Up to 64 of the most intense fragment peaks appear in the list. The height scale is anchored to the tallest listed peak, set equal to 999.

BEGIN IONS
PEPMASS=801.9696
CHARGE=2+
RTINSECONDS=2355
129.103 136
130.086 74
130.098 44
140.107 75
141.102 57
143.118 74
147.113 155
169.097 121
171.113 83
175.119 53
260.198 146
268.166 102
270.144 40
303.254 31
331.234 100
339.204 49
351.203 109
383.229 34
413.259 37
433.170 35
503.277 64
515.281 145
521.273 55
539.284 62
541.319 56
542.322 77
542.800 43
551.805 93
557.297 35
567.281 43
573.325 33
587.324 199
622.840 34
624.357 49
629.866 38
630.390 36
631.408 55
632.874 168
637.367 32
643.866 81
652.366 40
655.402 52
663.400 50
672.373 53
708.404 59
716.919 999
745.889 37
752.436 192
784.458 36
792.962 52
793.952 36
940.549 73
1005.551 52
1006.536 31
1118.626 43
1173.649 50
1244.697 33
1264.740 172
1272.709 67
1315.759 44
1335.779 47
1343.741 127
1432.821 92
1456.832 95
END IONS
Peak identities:
* 147.113 = y1 +K
* 260.198 = y2 +L
* 331.234 = y3 +A
* 940.549 = y9
* 1264.740 = y12 +PAR
* 632.874 = y12^2
* 1335.779 = y13 +A
* 1432.821 = y14 +P
* 716.919 = y14^2
* 752.436 = y15^2 +A
* 171.113 = b2 +VA
* 268.166 = b3 +P
* 339.204 = b4 +A
* 663.400 = b7 +PAR
* 1272.709 = b13
* 1343.741 = b14 +A
* 672.373 = b14^2
* 1456.832 = b15 +L
* 129.103 = y1-18
* 130.086 = y1-17
* 624.357 = y12-17^2
* 708.404 = y14-17^2
* 143.118 = a2
* 1315.759 = a14
* 792.962 = p-18^2
* 141.102 = int AP-28
* 169.097 = int AP
Best match: VAPAPARPSGPSK[+56.0262]ALK
Conf.: good, 85%
Molecular formula: C72H123N21O20 | Error: -0.4 ppm | Cleavages seen: 8 of 15 | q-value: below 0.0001 | Source protein: Coatomer subunit delta (ARCN1, P48444) | Position in protein: 212-227

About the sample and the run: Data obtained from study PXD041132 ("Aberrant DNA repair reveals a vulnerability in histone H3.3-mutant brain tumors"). The material is from Homo sapiens. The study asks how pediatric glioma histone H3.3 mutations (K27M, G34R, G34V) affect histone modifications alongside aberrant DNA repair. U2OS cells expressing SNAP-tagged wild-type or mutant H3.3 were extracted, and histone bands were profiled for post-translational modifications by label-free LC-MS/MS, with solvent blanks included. Sample conditions: strain: U2OS; material: cells (histone gel bands from total extract). The sample was digested using trypsin. Acquisition details: instrument Q Exactive HF, fragmentation HCD.